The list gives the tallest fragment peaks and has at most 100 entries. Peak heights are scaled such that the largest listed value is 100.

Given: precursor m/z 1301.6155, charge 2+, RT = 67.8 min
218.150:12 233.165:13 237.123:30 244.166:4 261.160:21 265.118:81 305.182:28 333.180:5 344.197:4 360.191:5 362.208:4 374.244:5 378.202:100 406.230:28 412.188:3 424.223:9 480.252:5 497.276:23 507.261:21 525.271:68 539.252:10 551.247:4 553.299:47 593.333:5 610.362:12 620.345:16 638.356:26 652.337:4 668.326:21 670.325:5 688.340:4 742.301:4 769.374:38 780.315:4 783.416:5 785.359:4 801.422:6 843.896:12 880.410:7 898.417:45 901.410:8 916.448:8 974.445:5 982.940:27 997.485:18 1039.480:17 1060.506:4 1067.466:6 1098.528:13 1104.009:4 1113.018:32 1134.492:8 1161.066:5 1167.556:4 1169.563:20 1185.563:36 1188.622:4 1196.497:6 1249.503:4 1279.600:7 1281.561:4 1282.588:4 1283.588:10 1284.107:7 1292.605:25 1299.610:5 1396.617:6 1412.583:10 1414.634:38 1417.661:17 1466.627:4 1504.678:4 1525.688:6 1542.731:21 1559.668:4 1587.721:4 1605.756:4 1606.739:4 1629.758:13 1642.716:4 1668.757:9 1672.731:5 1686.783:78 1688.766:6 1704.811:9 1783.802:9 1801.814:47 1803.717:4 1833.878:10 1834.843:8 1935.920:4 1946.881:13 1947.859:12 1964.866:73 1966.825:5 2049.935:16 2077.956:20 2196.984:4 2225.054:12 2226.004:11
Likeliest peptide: TYIFIYDGSKN[Deamidated]NSTVETN[Deamidated]FTSAK [70%] or TYIFIYDGSKNN[Deamidated]STVETN[Deamidated]FTSAK [30%]
Peak annotations (top candidate): 218.150 y2+, 305.182 y3+, 406.230 y4+, 553.299 y5+, 668.326 y6+, 769.374 y7+, 898.417 y8+, 997.485 y9+, 1098.528 y10+, 1185.563 y11+, 1299.610 y12+, 1414.634 y13+, 1542.731 y14+, 1629.758 y15+, 1686.783 y16+, 843.896 y16++, 1801.814 y17+, 901.410 y17++, 1964.866 y18+, 982.940 y18++, 2077.956 y19+, 1039.480 y19++, 1113.018 y20++, 1169.563 y21++, 265.118 b2+, 378.202 b3+, 525.271 b4+, 638.356 b5+, 801.422 b6+, 916.448 b7+, 1060.506 b9+, 1417.661 b12+, 1605.756 b14+, 1704.811 b15+, 2049.935 b18+, 2196.984 b19+, 880.410 y8-H2O+, 1167.556 y11-H2O+, 1282.588 y12-NH3+, 1396.617 y13-H2O+, 1783.802 y17-H2O+, 1946.881 y18-H2O+, 1947.859 y18-NH3+, 1104.009 y20-H2O++, 360.191 b3-H2O+, 507.261 b4-H2O+, 620.345 b5-H2O+, 783.416 b6-H2O+, 1587.721 b14-H2O+, 237.123 a2+, 497.276 a4+, 610.362 a5+, 1292.605 parent-H2O++, 233.165 internal IF-CO, 261.160 internal IF, 374.244 internal IFI, 424.223 internal YIF, 539.252 internal FIYD

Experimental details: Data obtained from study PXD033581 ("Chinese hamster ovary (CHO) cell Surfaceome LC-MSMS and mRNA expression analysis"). The analysed material came from Cricetulus griseus. Recorded for this sample: strain: CHO cells; material: cells; extract: cell surface capture N-glycopeptides (biotin hydrazide, streptavidin, PNGaseF release). Protein cleavage by trypsin. Mass spectrometer: Q Exactive HF-X.